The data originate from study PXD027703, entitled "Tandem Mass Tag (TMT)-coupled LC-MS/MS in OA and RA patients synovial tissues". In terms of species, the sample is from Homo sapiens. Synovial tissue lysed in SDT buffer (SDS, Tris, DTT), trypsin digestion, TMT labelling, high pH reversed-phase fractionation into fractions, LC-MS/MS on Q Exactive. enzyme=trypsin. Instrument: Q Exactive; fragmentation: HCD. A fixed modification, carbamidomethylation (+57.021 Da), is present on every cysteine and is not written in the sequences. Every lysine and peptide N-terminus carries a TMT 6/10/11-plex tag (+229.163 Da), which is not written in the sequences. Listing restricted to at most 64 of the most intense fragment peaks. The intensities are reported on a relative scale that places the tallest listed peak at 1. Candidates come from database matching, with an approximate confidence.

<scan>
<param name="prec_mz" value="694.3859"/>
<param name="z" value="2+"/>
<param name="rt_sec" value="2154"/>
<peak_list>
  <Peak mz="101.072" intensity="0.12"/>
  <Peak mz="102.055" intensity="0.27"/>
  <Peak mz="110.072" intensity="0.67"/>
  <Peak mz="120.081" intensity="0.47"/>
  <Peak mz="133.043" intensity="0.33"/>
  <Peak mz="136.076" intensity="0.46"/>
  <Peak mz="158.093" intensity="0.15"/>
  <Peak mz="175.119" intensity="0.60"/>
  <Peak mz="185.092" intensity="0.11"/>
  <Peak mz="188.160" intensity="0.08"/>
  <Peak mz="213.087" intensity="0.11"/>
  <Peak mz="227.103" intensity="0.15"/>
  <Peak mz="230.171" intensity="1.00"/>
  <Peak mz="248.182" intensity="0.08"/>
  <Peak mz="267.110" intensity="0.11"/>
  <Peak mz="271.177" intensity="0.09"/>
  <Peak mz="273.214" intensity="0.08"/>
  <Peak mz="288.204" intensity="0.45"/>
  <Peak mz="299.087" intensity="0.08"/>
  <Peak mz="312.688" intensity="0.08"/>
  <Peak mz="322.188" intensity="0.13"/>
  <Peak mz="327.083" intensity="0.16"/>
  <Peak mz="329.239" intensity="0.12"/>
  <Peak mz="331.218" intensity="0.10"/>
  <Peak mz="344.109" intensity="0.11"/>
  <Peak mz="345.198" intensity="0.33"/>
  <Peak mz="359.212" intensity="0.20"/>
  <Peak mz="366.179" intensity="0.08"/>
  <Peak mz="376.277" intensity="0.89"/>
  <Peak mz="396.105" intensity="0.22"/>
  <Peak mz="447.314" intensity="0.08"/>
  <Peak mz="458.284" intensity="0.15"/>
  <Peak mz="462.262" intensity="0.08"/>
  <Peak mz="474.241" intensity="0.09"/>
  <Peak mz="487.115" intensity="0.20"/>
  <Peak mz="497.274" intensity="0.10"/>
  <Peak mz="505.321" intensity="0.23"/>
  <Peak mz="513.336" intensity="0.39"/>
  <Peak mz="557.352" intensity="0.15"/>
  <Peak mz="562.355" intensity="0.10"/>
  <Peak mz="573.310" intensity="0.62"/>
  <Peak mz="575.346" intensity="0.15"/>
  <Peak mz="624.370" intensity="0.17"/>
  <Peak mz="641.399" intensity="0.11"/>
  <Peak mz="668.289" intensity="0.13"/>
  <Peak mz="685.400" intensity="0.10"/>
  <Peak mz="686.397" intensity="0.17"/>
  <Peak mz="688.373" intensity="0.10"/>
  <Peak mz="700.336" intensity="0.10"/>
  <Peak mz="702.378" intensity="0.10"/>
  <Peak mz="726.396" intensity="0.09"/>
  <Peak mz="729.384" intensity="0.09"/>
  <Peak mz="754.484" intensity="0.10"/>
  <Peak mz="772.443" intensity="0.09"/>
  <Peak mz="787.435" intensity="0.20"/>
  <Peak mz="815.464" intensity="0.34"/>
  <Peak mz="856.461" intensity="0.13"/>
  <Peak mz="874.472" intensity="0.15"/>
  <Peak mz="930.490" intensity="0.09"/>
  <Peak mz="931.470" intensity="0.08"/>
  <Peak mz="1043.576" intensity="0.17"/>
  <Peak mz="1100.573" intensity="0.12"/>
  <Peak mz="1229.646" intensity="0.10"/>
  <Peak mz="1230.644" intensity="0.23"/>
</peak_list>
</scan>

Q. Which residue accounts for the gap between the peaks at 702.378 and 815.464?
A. The interval measures 113.086 and matches leucine or isoleucine (L/I), residue mass 113.084.

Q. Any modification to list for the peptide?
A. The answer is no.

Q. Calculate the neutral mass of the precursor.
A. Evaluating 2 × (m/z − 1.00728) gives 1386.757 Da.

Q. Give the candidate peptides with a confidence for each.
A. DLDITSPELR (prob. 99%)

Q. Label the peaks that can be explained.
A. y1 (175.119) | y2 (288.204) | y6 (702.378) | y7 (815.464) | y8 (930.490) | y9 (1043.576) | b1 (345.198) | b2 (458.284) | b3 (573.310) | b4 (686.397) | b5 (787.435) | b6 (874.472) | b8 (1100.573) | y1-NH3 (158.093) | y2-NH3 (271.177) | y4-NH3 (497.274) | b6-H2O (856.461) | E immonium (102.055) | intact tag (230.171)

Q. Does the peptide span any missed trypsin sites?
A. No site was missed.

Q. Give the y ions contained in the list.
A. y1, y2, y6, y7, y8 and y9.

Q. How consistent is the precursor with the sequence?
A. The mass error is +1.1 ppm, as the calculated m/z is 694.3852.

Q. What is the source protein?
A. E3 ubiquitin-protein ligase TRIM21 (TRIM21, P19474), residues 261 to 270.